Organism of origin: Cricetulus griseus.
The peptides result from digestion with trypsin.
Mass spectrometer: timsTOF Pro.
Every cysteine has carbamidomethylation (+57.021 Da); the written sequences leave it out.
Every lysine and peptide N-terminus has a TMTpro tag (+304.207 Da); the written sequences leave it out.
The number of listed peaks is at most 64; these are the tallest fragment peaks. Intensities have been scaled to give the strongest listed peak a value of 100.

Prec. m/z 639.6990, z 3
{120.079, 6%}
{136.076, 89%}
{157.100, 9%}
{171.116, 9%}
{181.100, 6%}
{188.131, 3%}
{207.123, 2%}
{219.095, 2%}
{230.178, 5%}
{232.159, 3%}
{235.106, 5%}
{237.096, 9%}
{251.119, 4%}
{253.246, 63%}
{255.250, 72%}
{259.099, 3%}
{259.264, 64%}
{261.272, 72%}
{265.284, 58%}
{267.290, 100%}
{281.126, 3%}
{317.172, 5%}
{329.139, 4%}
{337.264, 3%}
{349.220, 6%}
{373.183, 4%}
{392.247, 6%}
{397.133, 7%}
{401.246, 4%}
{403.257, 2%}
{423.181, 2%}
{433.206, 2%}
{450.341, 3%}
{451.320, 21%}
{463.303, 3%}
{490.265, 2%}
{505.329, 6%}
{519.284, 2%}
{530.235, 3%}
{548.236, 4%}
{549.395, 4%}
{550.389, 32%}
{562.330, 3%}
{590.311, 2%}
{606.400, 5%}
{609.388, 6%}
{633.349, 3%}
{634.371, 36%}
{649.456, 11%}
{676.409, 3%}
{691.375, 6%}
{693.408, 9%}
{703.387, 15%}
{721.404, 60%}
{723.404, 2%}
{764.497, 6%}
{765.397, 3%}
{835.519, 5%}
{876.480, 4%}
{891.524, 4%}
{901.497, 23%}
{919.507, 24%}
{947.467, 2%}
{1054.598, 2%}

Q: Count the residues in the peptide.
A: Residues: 12.

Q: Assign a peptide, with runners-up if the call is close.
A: {"SLESPTYADVVK": "99%"}

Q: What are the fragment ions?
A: immonium Y at 136.076, b1 at 392.247, int PTYA at 433.206, y1 at 451.320, b2 at 505.329, int PTYAD at 548.236, y2 at 550.389, y9-H2O++ at 633.349, b3 at 634.371, y3 at 649.456, a4 at 693.408, b4-H2O at 703.387, b4 at 721.404, y5 at 835.519, b6-H2O at 901.497, b6 at 919.507

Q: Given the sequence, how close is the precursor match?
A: Theoretical m/z 639.6990; mass error 0.0 ppm.

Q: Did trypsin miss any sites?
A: No missed sites.

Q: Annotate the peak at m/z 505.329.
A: That peak, m/z 505.329, is b2: the first 2 residues (SL), charge 1+.